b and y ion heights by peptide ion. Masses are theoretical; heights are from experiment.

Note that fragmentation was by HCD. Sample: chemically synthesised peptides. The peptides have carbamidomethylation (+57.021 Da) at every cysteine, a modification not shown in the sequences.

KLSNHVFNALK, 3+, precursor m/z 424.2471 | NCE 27
147.113	59	y1+
242.186	4	b2+
260.197	7	y2+
290.664	25	b5++
331.234	6	y3+
340.198	11	b6++
346.211	7	y6++
413.732	3	b7++
414.740	15	y7++
443.261	4	b4+
445.277	15	y4+
470.754	25	b8++
471.761	6	y8++
506.272	41	b9++
515.277	50	y9++
562.814	7	b10++
571.819	93	y10++
580.320	42	b5+
592.345	100	y5+
691.414	39	y6+
828.473	4	y7+
1011.537	8	b9+

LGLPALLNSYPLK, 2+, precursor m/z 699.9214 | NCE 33
147.113	17	y1+
171.113	17	b2+
260.197	8	y2+
284.197	12	b3+
357.250	44	y3+
452.287	9	b5+
520.313	11	y4+
558.327	100	y10++
565.371	5	b6+
607.345	12	y5+
614.869	6	y11++
721.388	28	y6+
834.472	41	y7+
947.556	40	y8+
1018.593	30	y9+
1115.646	66	y10+

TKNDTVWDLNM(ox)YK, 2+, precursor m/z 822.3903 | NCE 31
147.113	16	y1+
230.150	90	b2+
310.176	24	y2+
344.193	40	b3+
457.212	22	y3+
459.220	32	b4+
560.267	16	b5+
571.254	29	y4+
594.288	7	b10++
659.336	37	b6+
684.339	37	y5+
771.867	22	y12++
799.365	50	y6+
845.415	13	b7+
960.442	17	b8+
985.445	100	y7+
1084.513	37	y8+
1185.561	35	y9+
1300.588	25	y10+
1334.604	10	b11+
1414.631	73	y11+

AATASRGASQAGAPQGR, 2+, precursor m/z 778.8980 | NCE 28
175.119	12	y1+
232.140	11	y2+
457.252	67	y4+
558.299	42	b6+
585.310	18	y6+
657.337	14	y14++
743.379	14	y16++
999.497	66	y11+
1100.544	100	b13+
1382.677	14	b16+

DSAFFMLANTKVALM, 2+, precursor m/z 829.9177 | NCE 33
150.058	82	y1+
203.066	40	b2+
263.142	88	y2+
274.103	100	b3+
421.172	57	b4+
561.343	36	y5+
568.240	64	b5+
662.391	33	y6+
847.471	32	y8+
883.402	31	b8+
1238.664	36	y11+
1396.693	45	b13+

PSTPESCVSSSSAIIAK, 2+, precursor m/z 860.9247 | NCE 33
147.113	29	y1+
185.092	25	b2+
218.150	56	y2+
286.140	35	b3+
331.234	51	y3+
444.318	13	y4+
512.235	13	b5+
515.355	10	y5+
599.267	7	b6+
602.387	12	y6+
689.419	12	y7+
718.359	100	y14++
759.298	6	b7+
768.882	30	y15++
776.451	26	y8+
858.366	12	b8+
863.483	82	y9+
945.398	3	b9+
962.552	35	y10+
1032.430	2	b10+
1119.462	2	b11+
1122.582	34	y11+
1206.494	6	b12+
1209.614	58	y12+
1277.531	11	b13+
1338.657	18	y13+
1390.615	8	b14+
1435.710	65	y14+

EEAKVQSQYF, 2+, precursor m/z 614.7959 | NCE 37
166.086	100	y1+
259.092	26	b2+
329.150	84	y2+
458.225	13	b4+
557.293	28	b5+
685.352	13	b6+
772.384	12	b7+
900.442	12	b8+

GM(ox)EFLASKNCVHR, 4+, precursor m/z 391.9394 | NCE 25
156.593	1	y2++
175.119	10	y1+
205.064	11	b2+
300.820	5	y7+++
312.178	22	y2+
324.500	15	y8+++
334.107	6	b3+
343.164	7	y5++
362.194	19	y9+++
407.211	13	y6++
411.217	5	y10+++
411.246	4	y3+
450.727	70	y7++
454.231	4	y11+++
481.175	8	b4+
486.246	100	y8++
542.788	41	y9++
571.277	8	y4+
594.259	1	b5+
616.322	6	y10++
685.320	20	y5+

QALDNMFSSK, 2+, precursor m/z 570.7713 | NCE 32
147.113	36	y1+
200.103	29	b2+
234.145	41	y2+
313.187	12	b3+
321.177	79	y3+
468.245	61	y4+
471.223	5	y8++
599.286	37	y5+
713.329	66	y6+
828.356	100	y7+
941.440	76	y8+
994.430	5	b9+
1012.477	19	y9+

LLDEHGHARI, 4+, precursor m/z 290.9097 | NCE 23
230.798	2	y6+++
248.653	2	y4++
273.812	1	y7+++
277.164	4	y5++
288.203	1	y2+
312.155	10	y8+++
343.846	1	b9+++
345.693	36	y6++
349.849	13	y9+++
359.240	9	y3+
410.215	15	y7++
467.728	100	y8++
496.299	6	y4+
553.320	25	y5+
690.379	3	y6+

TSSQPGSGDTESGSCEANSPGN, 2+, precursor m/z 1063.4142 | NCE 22
287.135	100	y3+
374.167	28	y4+
404.178	31	b4+
488.210	4	y5+
559.247	5	y6+
688.290	4	y7+
848.320	4	y8+
1047.422	15	b11+
1079.406	15	y11+
1208.448	3	y12+
1722.651	5	y18+
1839.693	4	b19+

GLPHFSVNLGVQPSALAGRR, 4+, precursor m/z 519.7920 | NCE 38
130.085	10	y3+++
171.113	11	b2+
175.119	30	y1+
215.138	8	y6+++
268.166	9	b3+
322.204	4	y6++
365.720	12	y7++
371.216	3	y11+++
405.224	7	b4+
414.246	100	y8++
459.279	6	y4+
478.275	32	y9++
527.809	24	y10++
552.293	7	b5+
556.320	85	y11++
561.309	3	b11++
612.862	22	y12++
639.325	5	b6+
669.884	19	y13++
730.432	8	y7+
738.393	15	b7+
762.934	6	y15++
827.485	16	y8+
836.468	14	y16++
852.436	21	b8+
955.543	5	y9+
1022.542	7	b10+